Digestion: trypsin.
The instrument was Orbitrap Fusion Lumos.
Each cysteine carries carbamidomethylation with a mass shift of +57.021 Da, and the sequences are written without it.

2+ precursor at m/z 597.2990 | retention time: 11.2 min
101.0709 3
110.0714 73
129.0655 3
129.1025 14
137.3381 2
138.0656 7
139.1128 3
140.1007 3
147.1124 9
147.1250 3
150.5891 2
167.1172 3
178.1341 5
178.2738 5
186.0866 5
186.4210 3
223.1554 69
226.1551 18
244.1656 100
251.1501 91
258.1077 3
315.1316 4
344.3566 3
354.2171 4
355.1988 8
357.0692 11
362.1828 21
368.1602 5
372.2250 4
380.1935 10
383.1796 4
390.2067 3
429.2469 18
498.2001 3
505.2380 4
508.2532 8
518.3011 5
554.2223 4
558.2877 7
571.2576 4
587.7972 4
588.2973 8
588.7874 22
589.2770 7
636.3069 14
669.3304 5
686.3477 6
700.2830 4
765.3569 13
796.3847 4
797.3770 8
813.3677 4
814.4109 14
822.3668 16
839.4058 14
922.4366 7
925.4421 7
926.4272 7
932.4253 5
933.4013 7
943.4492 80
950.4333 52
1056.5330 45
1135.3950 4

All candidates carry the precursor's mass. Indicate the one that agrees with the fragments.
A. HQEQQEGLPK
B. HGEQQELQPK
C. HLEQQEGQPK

C. Compare the matched b and y ions: 4 for A, 6 for B and 17 for C.

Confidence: near certain, 99%
Assigned peaks: 101.07 [immonium Q] | 110.07 [immonium H] | 129.10 [y1-H2O+] | 147.11 [y1+] | 186.09 [int(GQ)] | 223.16 [a2+] | 226.16 [y2-H2O+] | 244.17 [y2+] | 251.15 [b2+] | 258.11 [int(EQ)] | 315.13 [int(QEG)] | 355.20 [y3-NH3+] | 362.18 [b3-H2O+] | 372.23 [y3+] | 380.19 [b3+] | 383.18 [b6++] | 429.25 [y4+] | 508.25 [b4+] | 558.29 [y5+] | 588.30 [precursor-H2O++] | 588.79 [precursor-NH3++] | 636.31 [b5+] | 686.35 [y6+] | 765.36 [b6+] | 797.38 [y7-NH3+] | 814.41 [y7+] | 822.37 [b7+] | 922.44 [a8+] | 925.44 [y8-H2O+] | 926.43 [y8-NH3+] | 932.43 [b8-H2O+] | 933.40 [b8-NH3+] | 943.45 [y8+] | 950.43 [b8+] | 1056.53 [y9+]